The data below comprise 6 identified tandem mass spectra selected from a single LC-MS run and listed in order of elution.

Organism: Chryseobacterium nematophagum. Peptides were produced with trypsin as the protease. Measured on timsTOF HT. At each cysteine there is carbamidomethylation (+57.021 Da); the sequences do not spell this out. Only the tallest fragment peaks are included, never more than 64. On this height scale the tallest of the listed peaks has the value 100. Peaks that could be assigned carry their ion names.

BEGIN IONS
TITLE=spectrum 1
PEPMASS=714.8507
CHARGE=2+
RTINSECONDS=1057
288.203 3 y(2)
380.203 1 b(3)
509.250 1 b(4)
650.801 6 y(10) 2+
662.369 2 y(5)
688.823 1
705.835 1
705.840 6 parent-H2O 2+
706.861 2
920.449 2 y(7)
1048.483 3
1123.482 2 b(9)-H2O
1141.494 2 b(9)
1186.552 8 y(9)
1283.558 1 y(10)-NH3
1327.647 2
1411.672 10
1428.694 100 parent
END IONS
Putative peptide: KNHEEEMKDLR, confident
Explained intensity: 88%
Observed mass: 1427.687 Da

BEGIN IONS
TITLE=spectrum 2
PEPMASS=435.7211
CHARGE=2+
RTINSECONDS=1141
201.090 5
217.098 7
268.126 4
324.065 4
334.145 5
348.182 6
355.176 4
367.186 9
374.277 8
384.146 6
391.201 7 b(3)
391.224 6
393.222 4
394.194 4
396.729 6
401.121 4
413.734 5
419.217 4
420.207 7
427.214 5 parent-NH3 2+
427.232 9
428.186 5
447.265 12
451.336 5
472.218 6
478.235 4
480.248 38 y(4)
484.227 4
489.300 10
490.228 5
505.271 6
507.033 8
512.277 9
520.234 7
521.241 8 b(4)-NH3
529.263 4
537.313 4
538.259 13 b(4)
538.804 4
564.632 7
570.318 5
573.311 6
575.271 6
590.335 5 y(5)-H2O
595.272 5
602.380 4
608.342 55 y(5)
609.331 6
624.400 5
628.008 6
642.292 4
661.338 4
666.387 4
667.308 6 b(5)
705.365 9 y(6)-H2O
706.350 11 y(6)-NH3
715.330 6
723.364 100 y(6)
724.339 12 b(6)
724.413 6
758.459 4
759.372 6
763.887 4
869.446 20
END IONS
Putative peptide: FDKFEGK, confident
Explained intensity: 46%
Observed mass: 869.428 Da

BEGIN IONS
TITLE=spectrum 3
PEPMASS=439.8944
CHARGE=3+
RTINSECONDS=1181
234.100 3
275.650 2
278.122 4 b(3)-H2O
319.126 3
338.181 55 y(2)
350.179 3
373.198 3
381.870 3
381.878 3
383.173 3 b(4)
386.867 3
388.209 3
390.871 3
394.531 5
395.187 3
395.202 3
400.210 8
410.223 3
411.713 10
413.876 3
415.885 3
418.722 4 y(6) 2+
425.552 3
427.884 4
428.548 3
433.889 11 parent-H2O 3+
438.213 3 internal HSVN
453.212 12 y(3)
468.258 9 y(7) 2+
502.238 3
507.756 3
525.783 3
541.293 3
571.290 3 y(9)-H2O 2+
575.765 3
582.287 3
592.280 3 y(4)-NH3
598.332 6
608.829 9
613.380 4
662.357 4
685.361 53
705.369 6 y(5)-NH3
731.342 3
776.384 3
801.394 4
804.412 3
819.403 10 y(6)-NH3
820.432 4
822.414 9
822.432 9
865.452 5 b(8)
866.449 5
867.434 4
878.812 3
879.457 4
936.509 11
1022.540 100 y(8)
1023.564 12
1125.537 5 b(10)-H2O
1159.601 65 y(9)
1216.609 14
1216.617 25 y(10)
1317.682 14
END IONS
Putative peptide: TGHSVNLRDYR, confident
Explained intensity: 55%
Observed mass: 1316.661 Da

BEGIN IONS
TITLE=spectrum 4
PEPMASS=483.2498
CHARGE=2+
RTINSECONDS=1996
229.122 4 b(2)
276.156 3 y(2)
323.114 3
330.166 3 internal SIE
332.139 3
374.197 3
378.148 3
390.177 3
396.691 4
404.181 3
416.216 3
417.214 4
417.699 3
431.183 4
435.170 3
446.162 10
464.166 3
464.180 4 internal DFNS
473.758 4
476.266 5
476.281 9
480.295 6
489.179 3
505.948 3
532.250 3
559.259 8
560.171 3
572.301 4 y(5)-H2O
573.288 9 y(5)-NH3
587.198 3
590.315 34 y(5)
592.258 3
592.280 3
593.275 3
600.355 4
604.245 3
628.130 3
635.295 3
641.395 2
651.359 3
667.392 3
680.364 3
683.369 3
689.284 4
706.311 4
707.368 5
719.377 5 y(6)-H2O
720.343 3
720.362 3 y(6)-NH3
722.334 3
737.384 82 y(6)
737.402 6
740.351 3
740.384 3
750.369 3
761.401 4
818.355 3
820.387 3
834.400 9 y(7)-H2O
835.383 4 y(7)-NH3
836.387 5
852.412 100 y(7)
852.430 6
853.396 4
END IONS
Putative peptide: LDFNSIEK, confident
Explained intensity: 58%
Observed mass: 964.485 Da

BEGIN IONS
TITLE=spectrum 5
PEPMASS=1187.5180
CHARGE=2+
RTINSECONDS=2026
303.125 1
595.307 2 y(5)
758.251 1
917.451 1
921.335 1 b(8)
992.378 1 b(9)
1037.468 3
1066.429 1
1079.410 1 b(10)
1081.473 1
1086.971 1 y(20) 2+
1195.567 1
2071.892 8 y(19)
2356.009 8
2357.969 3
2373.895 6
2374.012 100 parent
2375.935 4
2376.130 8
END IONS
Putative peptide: NSTPTMCEASTANGEVEDYAVK, fairly confident
Explained intensity: 75%
Observed mass: 2373.021 Da

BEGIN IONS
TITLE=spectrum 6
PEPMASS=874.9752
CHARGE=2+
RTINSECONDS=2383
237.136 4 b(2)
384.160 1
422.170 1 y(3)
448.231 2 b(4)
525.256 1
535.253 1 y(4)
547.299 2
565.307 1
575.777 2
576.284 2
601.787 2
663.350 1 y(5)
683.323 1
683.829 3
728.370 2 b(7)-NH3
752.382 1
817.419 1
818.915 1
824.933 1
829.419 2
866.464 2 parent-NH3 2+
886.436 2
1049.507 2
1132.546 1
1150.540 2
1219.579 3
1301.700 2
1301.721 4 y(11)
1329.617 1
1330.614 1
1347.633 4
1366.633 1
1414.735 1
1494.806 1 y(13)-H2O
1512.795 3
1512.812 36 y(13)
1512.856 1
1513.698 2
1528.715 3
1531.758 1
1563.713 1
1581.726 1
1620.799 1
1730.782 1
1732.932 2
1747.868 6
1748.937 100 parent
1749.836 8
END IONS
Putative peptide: VHPNPVTDILKIDCK, fairly confident
Explained intensity: 69%
Observed mass: 1747.936 Da